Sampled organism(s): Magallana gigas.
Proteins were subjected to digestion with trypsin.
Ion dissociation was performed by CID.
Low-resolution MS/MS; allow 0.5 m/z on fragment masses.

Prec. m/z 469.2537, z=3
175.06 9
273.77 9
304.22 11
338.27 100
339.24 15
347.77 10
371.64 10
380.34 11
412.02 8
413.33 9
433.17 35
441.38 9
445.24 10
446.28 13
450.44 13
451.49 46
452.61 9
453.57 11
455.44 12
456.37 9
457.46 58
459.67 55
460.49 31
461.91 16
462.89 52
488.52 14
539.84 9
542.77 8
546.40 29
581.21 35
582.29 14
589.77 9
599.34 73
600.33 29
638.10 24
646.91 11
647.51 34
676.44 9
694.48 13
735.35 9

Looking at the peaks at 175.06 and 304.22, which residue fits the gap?
The observed gap, 129.16, agrees with the residue mass of glutamate (E), 129.04.

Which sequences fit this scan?
LNKGQAFTLEER (firm)

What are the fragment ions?
y1 = 175.06 | y4^2 = 273.77 | y2 = 304.22 | b3-18 = 338.27 | b7^2 = 380.34 | b4 = 413.33 | y3 = 433.17 | y4 = 546.40 | y10^2 = 589.77 | y11^2 = 646.91 | y5 = 647.51

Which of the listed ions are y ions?
y1, y2, y3, y4, y5, y10 and y11.